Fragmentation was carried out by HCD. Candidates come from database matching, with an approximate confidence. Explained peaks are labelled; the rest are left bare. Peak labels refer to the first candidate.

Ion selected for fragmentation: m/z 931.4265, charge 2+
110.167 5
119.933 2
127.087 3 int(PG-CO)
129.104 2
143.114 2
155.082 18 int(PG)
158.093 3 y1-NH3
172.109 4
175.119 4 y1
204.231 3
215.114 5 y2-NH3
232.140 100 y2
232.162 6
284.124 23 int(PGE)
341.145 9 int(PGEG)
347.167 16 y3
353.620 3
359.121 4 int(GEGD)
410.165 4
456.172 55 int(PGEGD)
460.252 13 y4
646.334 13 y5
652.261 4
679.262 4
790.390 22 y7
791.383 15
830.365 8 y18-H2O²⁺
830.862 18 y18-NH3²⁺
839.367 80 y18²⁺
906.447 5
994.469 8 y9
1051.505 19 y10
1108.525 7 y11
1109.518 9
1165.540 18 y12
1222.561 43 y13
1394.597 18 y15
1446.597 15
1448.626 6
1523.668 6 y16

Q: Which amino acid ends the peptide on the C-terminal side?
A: Arginine, written R.

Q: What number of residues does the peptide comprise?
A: It contains 20 residues.

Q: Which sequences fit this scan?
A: IAPGEGDGGGGGFGSWLDGR (confidence 0.99)

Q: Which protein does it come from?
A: Coiled-coil domain-containing protein 43 (CCDC43, Q96MW1), residues 10 to 29.

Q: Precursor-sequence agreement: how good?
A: The calculated value is m/z 931.4268, and the resulting error is -0.3 ppm.